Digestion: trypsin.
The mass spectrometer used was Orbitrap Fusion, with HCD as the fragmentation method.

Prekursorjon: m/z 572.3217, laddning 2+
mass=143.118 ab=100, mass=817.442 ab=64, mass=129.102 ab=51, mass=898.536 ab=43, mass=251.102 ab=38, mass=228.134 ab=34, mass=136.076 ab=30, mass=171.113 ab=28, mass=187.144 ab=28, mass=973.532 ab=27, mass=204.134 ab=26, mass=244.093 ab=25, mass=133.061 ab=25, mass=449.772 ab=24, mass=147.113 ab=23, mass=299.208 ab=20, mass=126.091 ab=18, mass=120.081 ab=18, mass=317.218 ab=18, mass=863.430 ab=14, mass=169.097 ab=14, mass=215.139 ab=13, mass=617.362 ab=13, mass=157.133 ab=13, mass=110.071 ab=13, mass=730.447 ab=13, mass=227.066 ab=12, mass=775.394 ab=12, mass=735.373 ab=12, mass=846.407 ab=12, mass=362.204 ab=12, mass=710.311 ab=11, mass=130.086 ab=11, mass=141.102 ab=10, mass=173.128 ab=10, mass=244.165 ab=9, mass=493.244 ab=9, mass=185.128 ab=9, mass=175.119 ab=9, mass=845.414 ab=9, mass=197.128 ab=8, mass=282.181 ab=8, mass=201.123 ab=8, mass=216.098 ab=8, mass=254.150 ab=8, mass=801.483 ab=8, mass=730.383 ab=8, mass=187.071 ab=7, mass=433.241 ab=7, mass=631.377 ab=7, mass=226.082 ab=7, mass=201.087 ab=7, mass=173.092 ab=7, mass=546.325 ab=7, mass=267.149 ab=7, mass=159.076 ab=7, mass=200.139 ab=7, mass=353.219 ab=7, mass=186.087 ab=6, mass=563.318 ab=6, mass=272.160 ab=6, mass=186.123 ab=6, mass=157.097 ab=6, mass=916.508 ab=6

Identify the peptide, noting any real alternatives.
GLGVGEQSVIGK
Posterior probability: 0.99
Competing matches: nothing close

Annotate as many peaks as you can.
147.11 y1+
204.13 y2+
317.22 y3+
631.38 y6+
817.44 y8+
916.51 y9+
973.53 y10+
171.11 b2+
228.13 b3+
129.10 y1-H2O+
130.09 y1-NH3+
186.12 y2-H2O+
299.21 y3-H2O+
143.12 a2+
200.14 a3+
563.32 prec-H2O++
Likely also present: DYQELMNTK, 2+, precursor 571.26. Ions: y3+ 362.20, y4+ 493.24, y6+ 735.37, y7+ 863.43